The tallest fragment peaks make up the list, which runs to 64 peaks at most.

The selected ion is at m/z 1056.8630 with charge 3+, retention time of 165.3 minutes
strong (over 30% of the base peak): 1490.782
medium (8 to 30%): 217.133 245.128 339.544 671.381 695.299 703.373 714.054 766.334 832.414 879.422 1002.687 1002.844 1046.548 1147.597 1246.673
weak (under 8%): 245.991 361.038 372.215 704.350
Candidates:
- ALHDEEAIGSASVQNGVPFVTTIEAAEASVR | high
Mods: none; Elemental formula: C136H218N38O49; Matched intensity: 76%; From protein: Carbamoyl-phosphate synthase, large subunit (carB2, Q8KC34); Position in protein: 564-594; Neutral mass: 3167.567 Da; Residues the ladder does not order: A1-E6, G9-V17, P18-F19, T22-I23, A25-R31
Identified fragments: y14 1490.78 | y11 1147.60 | b7 766.33 | int(PF) 245.13 | b8 879.42 | b6 695.30 | y8 832.41 | int(PF-28) 217.13 | y10 1046.55 | y7 703.37 | y12 1246.67

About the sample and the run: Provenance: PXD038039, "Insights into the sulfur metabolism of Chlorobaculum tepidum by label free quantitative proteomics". organism=Chlorobaculum tepidum TLS. Peptides were generated by digestion with trypsin. The peptide ions were fragmented by HCD.